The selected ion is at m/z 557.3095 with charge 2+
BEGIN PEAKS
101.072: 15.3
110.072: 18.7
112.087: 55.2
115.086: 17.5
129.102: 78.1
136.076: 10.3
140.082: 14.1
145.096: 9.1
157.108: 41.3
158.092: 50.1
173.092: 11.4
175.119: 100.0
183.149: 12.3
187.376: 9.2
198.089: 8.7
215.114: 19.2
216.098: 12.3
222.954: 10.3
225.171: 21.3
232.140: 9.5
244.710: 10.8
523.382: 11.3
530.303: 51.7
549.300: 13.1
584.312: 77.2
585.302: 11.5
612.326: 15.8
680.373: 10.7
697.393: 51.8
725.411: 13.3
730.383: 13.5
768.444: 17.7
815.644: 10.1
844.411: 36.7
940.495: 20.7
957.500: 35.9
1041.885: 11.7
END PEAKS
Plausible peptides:
1. RLNAEIANGR | almost certain
Mods: none; Chemical formula: C45H80N18O15; Error: -0.5 ppm; Intensity explained: 63%; Bonds covered: 8 of 9; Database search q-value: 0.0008
Peaks accounted for:
imm(R-17) 112.087
y(1)-18 157.108
y(1)-17 158.092
y(1) 175.119
y(2)-17 215.114
y(2) 232.140
y(5) 530.303
b(5) 584.312
b(6)-17 680.373
b(6) 697.393
y(7) 730.383
b(7) 768.444
y(8) 844.411
y(9)-17 940.495
y(9) 957.500

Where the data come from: Derived from Prorocentrum donghaiense. The sample: material: cells (field phytoplankton); setting: coastal sea, dinoflagellate bloom area; extract: tryptic peptides, high-pH reversed-phase fraction. Digest: trypsin. Which instrument and fragmentation? Q Exactive HF and HCD.